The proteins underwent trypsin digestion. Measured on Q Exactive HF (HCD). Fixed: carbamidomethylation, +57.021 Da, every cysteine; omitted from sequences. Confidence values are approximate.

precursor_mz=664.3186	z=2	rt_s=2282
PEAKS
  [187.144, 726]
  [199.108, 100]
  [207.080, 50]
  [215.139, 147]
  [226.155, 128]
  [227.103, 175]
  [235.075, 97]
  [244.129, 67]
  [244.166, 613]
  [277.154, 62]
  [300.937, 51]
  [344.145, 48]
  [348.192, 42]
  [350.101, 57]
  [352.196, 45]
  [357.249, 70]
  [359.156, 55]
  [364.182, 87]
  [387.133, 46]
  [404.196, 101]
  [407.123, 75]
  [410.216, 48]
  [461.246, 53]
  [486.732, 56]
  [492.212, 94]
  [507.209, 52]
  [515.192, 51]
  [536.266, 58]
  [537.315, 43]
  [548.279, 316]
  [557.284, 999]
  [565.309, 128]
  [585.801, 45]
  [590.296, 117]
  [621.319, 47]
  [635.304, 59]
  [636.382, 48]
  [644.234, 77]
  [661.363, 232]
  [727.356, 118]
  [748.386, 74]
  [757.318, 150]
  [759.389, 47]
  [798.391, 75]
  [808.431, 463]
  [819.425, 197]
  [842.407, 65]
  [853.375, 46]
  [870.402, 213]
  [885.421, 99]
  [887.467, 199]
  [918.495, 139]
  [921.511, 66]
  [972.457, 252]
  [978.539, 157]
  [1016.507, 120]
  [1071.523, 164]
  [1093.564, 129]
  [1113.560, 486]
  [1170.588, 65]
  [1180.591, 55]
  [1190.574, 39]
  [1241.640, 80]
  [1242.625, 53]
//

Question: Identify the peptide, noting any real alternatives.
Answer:
1. M[Oxidation]SDGLFLSTANR	confident

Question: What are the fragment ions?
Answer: 207.08 -> a2; 235.08 -> b2; 350.10 -> b3; 407.12 -> b4; 461.25 -> y4; 548.28 -> y5; 661.36 -> y6; 808.43 -> y7; 921.51 -> y8; 978.54 -> y9; 1093.56 -> y10; 1180.59 -> y11

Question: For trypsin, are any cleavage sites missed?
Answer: Missed cleavages: none.

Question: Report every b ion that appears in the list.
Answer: b2, b3 and b4.

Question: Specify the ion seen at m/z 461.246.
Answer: The identity of the m/z 461.246 peak is y4: the last 4 residues (TANR), charge 1+.

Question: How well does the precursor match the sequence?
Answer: The m/z should be 664.3192 in theory, so the error is -0.9 ppm.